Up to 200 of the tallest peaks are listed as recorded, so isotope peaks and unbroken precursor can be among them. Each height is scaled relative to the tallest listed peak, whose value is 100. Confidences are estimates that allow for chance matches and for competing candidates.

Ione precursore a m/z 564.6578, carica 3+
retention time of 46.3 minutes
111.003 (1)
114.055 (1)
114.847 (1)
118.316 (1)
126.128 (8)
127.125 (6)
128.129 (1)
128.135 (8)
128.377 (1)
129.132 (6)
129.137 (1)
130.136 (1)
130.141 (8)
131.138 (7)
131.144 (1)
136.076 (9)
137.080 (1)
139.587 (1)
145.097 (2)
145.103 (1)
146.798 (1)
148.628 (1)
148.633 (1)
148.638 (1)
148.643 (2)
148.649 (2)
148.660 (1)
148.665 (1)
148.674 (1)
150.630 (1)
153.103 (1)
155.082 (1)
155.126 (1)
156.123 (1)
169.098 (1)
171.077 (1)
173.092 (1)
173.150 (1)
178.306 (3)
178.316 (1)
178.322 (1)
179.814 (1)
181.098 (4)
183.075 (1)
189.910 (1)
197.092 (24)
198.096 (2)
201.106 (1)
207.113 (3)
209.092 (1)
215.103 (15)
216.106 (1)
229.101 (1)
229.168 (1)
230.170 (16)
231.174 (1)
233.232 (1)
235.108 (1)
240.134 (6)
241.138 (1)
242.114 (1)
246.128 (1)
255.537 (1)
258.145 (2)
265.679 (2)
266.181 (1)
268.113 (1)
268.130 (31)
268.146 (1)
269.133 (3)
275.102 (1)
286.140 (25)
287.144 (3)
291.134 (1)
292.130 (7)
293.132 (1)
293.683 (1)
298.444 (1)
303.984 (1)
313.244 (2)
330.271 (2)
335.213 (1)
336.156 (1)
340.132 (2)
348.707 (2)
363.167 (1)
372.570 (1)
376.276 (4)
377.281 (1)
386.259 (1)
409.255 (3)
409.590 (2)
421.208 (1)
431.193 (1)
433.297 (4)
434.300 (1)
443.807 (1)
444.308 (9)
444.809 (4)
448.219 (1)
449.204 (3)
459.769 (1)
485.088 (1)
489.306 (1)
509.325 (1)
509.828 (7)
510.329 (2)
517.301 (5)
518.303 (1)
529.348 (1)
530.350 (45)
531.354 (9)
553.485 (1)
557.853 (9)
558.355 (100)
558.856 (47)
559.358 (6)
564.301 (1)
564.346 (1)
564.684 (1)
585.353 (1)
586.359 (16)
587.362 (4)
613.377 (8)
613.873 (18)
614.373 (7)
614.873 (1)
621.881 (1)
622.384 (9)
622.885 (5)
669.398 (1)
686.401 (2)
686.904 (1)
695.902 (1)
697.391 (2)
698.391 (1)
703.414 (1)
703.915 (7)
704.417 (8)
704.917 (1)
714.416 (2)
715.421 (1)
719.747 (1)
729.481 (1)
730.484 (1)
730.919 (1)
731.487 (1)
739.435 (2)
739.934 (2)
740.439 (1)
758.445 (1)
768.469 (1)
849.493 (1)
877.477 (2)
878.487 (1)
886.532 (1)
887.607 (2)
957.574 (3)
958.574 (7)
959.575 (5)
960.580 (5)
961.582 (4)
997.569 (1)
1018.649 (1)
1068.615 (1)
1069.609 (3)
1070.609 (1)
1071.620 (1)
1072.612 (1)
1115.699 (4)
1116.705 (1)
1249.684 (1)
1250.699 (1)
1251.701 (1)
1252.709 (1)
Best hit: [Acetyl]-ATAYQPMK[TMT6plex]PGK[TMT6plex] - almost certain
Modified residues: acetylation on the N-terminus, a TMT 6/10/11-plex tag on K8 and a TMT 6/10/11-plex tag on K11
Elemental formula: C71[13C]8H128N16[15N]2O20S
Calculated monoisotopic mass: 1690.9482 Da
Matched intensity: 79%
Neutral mass: 1690.952 Da
Order not shown by the fragments: none
Ion assignments: y6 2+ 558.355, y6 2+ isotope 558.856, y3 530.350, b3-H2O 268.130, b3 286.140, b2-H2O 197.092, y7-NH3 2+ 613.873, internal-PMK[TMT6plex] 586.359, whole tag 230.170, b2 215.103, y7 2+ 622.384, Y immonium 136.076, y4 2+ 444.308, y3 isotope 531.354, y8 2+ isotope 704.417, reporter 126.128, reporter 130.141, reporter 128.135, y8 2+ 703.915, y7-NH3 2+ isotope 614.373, y5 2+ 509.828, reporter 131.138, internal-YQ 292.130, reporter 129.132, y6 2+ 2nd isotope 559.358, reporter 127.125, y7 2+ isotope 622.885, y1 376.276, internal-PMK[TMT6plex] isotope 587.362, y4 2+ isotope 444.809, y2 433.297, y6 1115.699, b3-H2O isotope 269.133, b4 449.204, b3 isotope 287.144, internal-AY-CO 207.113, y3 2+ 265.679, y9 2+ 739.435, y5 2+ isotope 510.329, internal-QPMK[TMT6plex] 714.416, internal-TA-CO 145.097, b2-H2O isotope 198.096, y9 2+ isotope 739.934, y4 887.607, a3 258.145, internal-AY 235.108, y2 isotope 434.300, internal-TA 173.092, internal-MK[TMT6plex] 489.306, internal-PG 155.082, y6 isotope 1116.705, internal-QPMK[TMT6plex] isotope 715.421, b2 isotope 216.106, internal-AYQ 363.167, y8 2+ 2nd isotope 704.917, b4-H2O 431.193, reporter 129.137, whole tag isotope 231.174, internal-TAY 336.156, reporter 128.129, y7-NH3 2+ 2nd isotope 614.873, internal-PM-CO 201.106, y1 isotope 377.281, y9-NH3 2+ 730.919, b1 114.055, y5 1018.649, internal-YQ isotope 293.132, a4 421.208, y9 2+ 2nd isotope 740.439, reporter 131.144, Y immonium isotope 137.080, reporter 130.136, internal-PM 229.101, y3 2+ isotope 266.181

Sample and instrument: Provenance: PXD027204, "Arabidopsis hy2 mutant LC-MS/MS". The biological source of the sample is Arabidopsis thaliana. Experimental condition: strain: Col-4; material: seedlings; genotype: wild type; medium: half-strength Murashige and Skoog, 1% sucrose, agar; fraction: 5. Proteolysis: trypsin. Acquisition: HCD on Orbitrap Fusion Lumos.